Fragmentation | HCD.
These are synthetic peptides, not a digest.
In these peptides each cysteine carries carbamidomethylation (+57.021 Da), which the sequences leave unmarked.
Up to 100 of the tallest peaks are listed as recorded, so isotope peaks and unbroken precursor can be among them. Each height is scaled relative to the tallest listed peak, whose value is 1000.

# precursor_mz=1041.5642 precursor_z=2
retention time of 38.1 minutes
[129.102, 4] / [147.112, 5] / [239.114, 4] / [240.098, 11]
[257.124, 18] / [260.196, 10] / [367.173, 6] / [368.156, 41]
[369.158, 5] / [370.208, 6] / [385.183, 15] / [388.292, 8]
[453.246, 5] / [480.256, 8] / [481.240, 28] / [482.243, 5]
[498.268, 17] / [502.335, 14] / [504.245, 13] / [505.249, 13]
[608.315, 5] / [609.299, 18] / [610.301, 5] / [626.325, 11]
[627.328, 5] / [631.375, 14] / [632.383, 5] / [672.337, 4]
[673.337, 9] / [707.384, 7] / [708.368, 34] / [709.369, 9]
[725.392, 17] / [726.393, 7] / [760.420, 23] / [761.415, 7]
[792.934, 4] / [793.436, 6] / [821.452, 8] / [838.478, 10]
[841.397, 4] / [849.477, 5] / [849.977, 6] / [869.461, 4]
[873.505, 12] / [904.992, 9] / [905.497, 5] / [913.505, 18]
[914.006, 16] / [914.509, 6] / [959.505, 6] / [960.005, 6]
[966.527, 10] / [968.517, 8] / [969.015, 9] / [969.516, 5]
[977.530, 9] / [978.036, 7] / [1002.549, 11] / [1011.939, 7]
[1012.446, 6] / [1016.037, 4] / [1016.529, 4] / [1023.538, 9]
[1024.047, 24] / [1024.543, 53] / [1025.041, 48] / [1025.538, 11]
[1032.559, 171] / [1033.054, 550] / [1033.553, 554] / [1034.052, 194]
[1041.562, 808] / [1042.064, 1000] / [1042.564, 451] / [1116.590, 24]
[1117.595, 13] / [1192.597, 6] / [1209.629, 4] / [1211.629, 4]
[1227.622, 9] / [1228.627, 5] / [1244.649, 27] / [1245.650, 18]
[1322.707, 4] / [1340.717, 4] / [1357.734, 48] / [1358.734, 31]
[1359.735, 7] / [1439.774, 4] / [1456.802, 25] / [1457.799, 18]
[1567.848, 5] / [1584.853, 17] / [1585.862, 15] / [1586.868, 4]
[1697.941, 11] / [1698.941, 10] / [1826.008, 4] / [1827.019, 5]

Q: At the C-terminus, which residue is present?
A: Lysine, written K.

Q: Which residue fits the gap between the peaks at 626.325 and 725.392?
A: Gap of 99.067 observed, consistent with residue mass 99.068 for valine (V).

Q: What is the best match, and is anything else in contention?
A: QQQLQVLQNEIEENKLK
Est. probability: 0.99

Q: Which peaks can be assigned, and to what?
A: y1-H2O 129.102; y1 147.112; b2-H2O 239.114; b2-NH3 240.098; b2 257.124; y2 260.196; b3-H2O 367.173; b3-NH3 368.156; b3-NH3 13C 369.158; internal QQL 370.208; b3 385.183; y3 388.292; b4-H2O 480.256; b4-NH3 481.240; b4-NH3 13C 482.243; b4 498.268; y4 502.335; b5-H2O 608.315; b5-NH3 609.299; b5-NH3 13C 610.301; b5 626.325; b5 13C 627.328; y5 631.375; y5 13C 632.383; b6-H2O 707.384; b6-NH3 708.368; b6-NH3 13C 709.369; b6 725.392; b6 13C 726.393; y6 760.420; y13++ 792.934; y13++ 13C 793.436; b7-NH3 821.452; b7 838.478; y14++ 849.477; y14++ 13C 849.977; y7 873.505; y15-NH3++ 904.992; y15-NH3++ 13C 905.497; y15++ 913.505; y15++ 13C 914.006; y15++ 13C2 914.509; b16-H2O++ 959.505; b16-H2O++ 13C 960.005; b16++ 968.517; b16++ 13C 969.015; b16++ 13C2 969.516; y16++ 977.530; y16++ 13C 978.036; y8 1002.549; prec-H2O++ 1032.559; prec-NH3++ 1033.054; prec-NH3++ 13C 1033.553; prec-NH3++ 13C2 1034.052; prec++ 1041.562; prec++ 13C 1042.064; prec++ 13C2 1042.564; y9 1116.590; y9 13C 1117.595; b10-NH3 1192.597; b10 1209.629; y10-NH3 1227.622; y10-NH3 13C 1228.627; y10 1244.649; y10 13C 1245.650; b11 1322.707; y11-NH3 1340.717; y11 1357.734; y11 13C 1358.734; y11 13C2 1359.735; y12-NH3 1439.774; y12 1456.802; y12 13C 1457.799; y13 1584.853; y13 13C 1585.862; y13 13C2 1586.868; y14 1697.941; y14 13C 1698.941; y15 1826.008; y15 13C 1827.019

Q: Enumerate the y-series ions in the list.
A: y1, y2, y3, y4, y5, y6, y7, y8, y9, y10, y11, y12, y13, y14, y15 and y16.